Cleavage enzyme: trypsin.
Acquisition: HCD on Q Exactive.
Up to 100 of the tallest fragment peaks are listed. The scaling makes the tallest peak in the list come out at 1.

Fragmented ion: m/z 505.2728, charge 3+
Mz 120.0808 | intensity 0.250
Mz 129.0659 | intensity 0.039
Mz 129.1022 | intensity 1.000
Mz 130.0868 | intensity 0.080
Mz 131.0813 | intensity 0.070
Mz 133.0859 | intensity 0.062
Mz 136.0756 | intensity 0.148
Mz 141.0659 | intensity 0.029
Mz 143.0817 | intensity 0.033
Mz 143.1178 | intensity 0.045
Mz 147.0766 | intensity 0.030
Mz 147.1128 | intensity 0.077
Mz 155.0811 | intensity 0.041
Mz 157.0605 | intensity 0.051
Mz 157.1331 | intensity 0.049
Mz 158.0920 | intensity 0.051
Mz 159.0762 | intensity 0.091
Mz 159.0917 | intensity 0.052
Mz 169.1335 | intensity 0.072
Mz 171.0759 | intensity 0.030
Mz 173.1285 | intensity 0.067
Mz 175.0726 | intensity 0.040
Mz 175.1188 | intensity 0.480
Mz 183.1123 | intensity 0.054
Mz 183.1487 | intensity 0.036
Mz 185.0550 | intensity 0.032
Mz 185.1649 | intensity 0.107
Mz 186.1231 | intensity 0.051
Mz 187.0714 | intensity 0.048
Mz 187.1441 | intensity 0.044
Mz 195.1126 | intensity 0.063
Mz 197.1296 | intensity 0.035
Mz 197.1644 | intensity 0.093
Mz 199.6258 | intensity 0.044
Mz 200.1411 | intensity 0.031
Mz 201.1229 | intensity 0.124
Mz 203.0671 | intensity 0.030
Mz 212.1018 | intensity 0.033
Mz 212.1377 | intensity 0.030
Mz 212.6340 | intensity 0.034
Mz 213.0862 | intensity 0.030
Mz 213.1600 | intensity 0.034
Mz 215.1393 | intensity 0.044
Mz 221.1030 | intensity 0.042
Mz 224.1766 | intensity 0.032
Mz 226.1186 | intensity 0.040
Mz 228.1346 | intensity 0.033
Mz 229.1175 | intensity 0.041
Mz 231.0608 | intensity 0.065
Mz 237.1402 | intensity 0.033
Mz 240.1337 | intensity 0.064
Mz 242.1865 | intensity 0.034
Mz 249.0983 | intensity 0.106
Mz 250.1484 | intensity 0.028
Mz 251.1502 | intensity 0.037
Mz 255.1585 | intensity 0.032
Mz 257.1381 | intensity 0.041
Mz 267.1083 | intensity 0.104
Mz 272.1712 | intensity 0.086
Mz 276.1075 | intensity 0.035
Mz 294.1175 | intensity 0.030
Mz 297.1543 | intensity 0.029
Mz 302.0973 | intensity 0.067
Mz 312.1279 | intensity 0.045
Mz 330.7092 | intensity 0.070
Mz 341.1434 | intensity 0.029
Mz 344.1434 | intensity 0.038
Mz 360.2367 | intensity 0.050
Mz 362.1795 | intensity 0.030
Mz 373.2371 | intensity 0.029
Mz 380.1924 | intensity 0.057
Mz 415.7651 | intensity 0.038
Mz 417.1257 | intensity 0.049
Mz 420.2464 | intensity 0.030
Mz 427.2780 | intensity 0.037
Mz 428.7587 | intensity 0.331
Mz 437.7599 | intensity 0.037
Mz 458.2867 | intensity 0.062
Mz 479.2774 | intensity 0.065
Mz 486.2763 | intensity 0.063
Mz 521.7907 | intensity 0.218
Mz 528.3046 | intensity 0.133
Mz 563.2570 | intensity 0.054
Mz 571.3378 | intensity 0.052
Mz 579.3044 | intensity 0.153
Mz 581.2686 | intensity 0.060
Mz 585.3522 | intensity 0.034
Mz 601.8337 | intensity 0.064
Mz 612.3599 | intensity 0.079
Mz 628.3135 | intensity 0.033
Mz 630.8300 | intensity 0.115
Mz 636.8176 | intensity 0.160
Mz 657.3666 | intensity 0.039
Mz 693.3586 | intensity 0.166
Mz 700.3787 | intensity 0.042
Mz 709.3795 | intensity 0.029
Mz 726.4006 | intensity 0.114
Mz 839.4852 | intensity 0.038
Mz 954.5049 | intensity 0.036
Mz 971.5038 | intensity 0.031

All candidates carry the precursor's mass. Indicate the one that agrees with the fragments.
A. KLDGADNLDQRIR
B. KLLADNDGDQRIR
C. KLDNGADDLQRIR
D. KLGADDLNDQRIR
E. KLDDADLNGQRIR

Answer: E
How many b and y ions does each candidate match? 5 for A, 4 for B, 5 for C, 4 for D and 8 for E.

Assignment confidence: firm
Peak annotations: y1-NH3+ (158.0920) | y1+ (175.1188) | b2-H2O+ (224.1766) | b2+ (242.1865) | internal DDA (302.0973) | internal LDD (344.1434) | internal DDAD (417.1257) | y7-NH3++ (420.2464) | y3-NH3+ (427.2780) | y7++ (428.7587) | y8++ (486.2763) | y9++ (521.7907) | y10++ (579.3044) | y5-NH3+ (612.3599) | y11++ (636.8176) | y12++ (693.3586) | y6-NH3+ (726.4006) | y7-NH3+ (839.4852) | y8-NH3+ (954.5049)